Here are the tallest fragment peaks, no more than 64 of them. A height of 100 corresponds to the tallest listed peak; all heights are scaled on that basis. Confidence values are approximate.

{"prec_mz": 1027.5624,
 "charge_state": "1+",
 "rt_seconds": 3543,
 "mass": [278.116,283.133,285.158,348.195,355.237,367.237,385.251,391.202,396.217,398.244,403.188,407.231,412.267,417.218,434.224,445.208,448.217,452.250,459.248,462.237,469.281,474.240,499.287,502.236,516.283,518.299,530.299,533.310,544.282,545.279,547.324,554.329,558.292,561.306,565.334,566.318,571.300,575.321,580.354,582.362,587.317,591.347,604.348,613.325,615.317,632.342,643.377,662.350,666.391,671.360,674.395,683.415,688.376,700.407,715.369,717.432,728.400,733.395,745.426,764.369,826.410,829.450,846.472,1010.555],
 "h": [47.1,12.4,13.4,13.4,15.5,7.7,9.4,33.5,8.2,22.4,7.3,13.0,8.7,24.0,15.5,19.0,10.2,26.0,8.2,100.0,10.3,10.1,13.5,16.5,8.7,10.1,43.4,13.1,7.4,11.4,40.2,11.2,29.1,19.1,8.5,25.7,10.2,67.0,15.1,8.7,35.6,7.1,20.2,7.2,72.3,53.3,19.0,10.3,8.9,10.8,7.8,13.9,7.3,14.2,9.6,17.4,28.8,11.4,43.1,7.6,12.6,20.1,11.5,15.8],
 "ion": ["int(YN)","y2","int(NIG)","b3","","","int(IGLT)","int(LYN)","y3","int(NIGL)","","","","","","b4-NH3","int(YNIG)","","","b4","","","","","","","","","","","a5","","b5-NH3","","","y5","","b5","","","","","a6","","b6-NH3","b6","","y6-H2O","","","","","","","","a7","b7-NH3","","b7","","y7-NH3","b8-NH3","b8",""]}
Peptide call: ALYNIGLTY
Assignment confidence: 99%
Molecular formula: C49H74N10O14; Backbone bonds with an ion: 6 of 8; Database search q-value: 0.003; From protein: Intraflagellar transport protein 88 homolog (IFT88, Q13099); Position in protein: 520-528; Protein's organism: Homo sapiens; Neutral mass: 1026.555 Da

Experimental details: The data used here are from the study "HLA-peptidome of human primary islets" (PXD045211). The sample originates from Homo sapiens. Conditions of this sample: material: pancreatic islets; clinical group: non-diabetic donor; treatment: none (untreated); extract: HLA class I-bound peptides (W6/32 immunoprecipitation). Enzyme field: none; sample not digested. MS used: timsTOF SCP.